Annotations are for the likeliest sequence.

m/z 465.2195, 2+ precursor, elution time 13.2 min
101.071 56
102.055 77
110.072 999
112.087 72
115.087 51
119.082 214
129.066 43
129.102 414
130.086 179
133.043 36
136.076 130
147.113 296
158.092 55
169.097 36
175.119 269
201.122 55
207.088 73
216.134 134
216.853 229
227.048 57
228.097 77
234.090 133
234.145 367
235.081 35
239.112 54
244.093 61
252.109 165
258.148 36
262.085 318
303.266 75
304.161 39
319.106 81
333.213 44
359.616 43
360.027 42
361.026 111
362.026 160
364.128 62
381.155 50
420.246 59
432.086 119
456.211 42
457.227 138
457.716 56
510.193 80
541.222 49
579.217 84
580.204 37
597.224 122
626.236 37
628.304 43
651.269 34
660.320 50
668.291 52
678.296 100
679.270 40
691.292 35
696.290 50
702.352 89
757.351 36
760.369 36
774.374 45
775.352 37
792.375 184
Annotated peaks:
ion	m/z
y1	147.11
y2	234.15
y3	333.21
y4	420.25
y7	792.38
b2	252.11
b3	381.16
b4	510.19
b5	597.22
b6	696.29
y1-H2O	129.10
y1-NH3	130.09
y2-H2O	216.13
y6-H2O	660.32
y7-H2O	774.37
y7-NH3	775.35
b2-NH3	235.08
b3-NH3	364.13
b5-H2O	579.22
b5-NH3	580.20
b6-NH3	679.27
precursor-H2O^2	456.21
int(NE)	244.09
imm. E	102.06
imm. H	110.07
Peptide matches:
1. HNEESVSK: 0.99
Mods: none
Chemical formula: C37H60N12O16
Share of listed intensity explained: 52%
From protein: Early endosome antigen 1 (EEA1, Q15075)
Residues: 325-332
Residues the ladder does not order: none

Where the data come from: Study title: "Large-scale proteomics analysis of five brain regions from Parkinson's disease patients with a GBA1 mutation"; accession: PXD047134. In terms of species, the sample is from Homo sapiens. Sample details: material: brain tissue; clinical group: idiopathic Parkinson's disease. The protein sample was treated with trypsin for digestion. The instrument was Q Exactive HF, and the fragmentation method was HCD.